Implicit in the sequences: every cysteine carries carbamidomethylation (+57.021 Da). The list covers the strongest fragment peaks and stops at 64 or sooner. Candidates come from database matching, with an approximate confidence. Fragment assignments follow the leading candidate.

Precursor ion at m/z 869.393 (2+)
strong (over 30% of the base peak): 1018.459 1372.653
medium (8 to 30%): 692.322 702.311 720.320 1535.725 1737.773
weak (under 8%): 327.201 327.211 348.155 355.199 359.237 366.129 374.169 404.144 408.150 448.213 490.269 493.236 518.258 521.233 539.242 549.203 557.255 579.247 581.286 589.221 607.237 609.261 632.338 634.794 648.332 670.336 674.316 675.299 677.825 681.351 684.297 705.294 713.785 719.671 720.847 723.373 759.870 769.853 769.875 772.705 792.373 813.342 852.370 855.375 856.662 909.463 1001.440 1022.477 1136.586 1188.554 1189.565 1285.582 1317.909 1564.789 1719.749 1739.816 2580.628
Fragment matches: 359.237 -> y3; 632.338 -> y6; 792.373 -> y7; 1018.459 -> y9; 1188.554 -> y11; 1372.653 -> y13; 1535.725 -> y14; 366.129 -> b3; 607.237 -> b6; 720.320 -> b7; 1001.440 -> y9-17; 677.825 -> y13-18^2; 589.221 -> b6-18; 702.311 -> b7-18; 692.322 -> a7; 1737.773 -> p; 348.155 -> int. YPS; 355.199 -> int. PSGI
Hits:
  SDYPSGIPECGTDALR - 99%
Chemical formula: C72H112N20O28S
Calculated mass: 1736.7676 Da
Intensity explained: 72%
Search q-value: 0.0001
Neutral mass: 1736.771 Da
Order not fixed by the main ion series: S1-D2, P4-S5, P8-E9, G11-D13, A14-R16

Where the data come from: Proteolytic enzyme: trypsin. Recorded on timsTOF Pro.